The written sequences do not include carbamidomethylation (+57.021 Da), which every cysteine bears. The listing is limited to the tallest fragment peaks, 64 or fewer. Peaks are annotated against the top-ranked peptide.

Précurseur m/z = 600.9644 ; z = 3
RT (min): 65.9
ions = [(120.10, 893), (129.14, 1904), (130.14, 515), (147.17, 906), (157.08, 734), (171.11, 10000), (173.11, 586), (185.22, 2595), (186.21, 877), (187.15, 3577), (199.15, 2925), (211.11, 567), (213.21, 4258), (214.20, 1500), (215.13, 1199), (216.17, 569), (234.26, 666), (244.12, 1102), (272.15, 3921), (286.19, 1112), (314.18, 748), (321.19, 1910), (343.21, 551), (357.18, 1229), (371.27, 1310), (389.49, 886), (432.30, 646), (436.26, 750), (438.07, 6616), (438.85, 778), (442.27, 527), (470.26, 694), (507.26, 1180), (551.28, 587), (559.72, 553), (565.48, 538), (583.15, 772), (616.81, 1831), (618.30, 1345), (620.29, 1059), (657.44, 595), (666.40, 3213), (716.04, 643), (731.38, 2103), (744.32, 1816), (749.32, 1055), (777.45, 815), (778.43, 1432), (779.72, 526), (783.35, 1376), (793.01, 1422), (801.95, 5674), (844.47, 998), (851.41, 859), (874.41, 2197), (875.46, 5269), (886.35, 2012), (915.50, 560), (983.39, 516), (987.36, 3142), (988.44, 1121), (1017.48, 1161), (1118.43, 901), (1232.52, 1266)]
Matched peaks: 129.14 = y1-H2O; 147.17 = y1; 171.11 = a2; 199.15 = b2; 234.26 = y2; 286.19 = a3; 314.18 = b3; 321.19 = y3; 343.21 = a4; 371.27 = b4; 436.26 = y4; 442.27 = a5; 470.26 = b5; 507.26 = y5; 559.72 = y10²⁺; 616.81 = y11²⁺; 620.29 = y6; 657.44 = y12-H2O²⁺; 666.40 = y12²⁺; 716.04 = y13²⁺; 731.38 = y7-H2O; 744.32 = y14²⁺; 749.32 = y7; 793.01 = y15-H2O²⁺; 801.95 = y15²⁺; 851.41 = y16²⁺; 886.35 = y8; 915.50 = b9; 1017.48 = y9; 1118.43 = y10; 1232.52 = y11
Leading candidate: VVDGVVNTMHEIADSSK
Posterior probability: 99%
PTMs: none; Calculated monoisotopic mass: 1799.8724 Da; Precursor error: -0.6 ppm; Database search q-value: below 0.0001; Residues the ladder does not order: none

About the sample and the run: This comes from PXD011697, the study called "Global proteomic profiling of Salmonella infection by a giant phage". In terms of species, the sample is from Salmonella phage SPN3US. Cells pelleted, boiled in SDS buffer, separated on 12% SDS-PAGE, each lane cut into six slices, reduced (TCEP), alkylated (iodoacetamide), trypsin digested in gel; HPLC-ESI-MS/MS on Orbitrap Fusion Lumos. Experimental condition: material: cells; medium: M9CA medium with glucose. Protein digestion was performed with trypsin. The instrument used was Orbitrap Fusion Lumos. Fragment masses are of low resolution, good to about 0.5 m/z.